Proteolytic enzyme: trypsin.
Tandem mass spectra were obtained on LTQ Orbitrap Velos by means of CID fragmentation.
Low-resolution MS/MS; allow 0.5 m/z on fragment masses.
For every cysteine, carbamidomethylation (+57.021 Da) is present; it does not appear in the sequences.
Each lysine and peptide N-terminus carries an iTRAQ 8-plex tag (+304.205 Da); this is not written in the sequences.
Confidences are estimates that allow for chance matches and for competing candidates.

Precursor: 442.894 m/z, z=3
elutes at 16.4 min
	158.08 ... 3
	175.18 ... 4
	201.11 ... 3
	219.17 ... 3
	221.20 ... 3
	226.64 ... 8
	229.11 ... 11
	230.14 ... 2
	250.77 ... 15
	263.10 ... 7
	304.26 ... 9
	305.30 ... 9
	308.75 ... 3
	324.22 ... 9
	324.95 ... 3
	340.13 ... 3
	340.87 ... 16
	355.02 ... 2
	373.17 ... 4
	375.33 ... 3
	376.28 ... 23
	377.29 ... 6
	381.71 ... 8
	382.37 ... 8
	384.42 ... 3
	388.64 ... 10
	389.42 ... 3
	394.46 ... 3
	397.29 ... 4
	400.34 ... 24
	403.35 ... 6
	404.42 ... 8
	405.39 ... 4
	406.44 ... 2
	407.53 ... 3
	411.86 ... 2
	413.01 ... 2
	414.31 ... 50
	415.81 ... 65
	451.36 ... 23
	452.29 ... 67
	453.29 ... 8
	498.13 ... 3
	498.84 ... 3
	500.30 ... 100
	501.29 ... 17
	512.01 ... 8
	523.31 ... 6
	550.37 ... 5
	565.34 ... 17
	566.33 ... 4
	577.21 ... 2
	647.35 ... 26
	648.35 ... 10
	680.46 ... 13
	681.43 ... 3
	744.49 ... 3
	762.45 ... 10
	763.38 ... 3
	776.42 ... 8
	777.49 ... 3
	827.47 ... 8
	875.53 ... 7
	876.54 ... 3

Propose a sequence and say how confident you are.
M[Oxidation]IDM[Oxidation]PVER
Probability: 0.99

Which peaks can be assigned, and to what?
y1 = 175.18; y2 = 304.26; y3 = 403.35; y4 = 500.30; y4(2+) = 250.77; y5 = 647.35; y5(2+) = 324.22; y6 = 762.45; y6(2+) = 381.71; y7 = 875.53; b1 = 452.29; b2 = 565.34; b3 = 680.46; b3(2+) = 340.87; b4 = 827.47; b4(2+) = 414.31; b1 isotope = 453.29; y4 isotope = 501.29; b2 isotope = 566.33; y5 isotope = 648.35; b3 isotope = 681.43; y6 isotope = 763.38; y7 isotope = 876.54

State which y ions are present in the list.
y1, y2, y3, y4, y5, y6 and y7.

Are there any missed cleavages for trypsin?
No missed sites.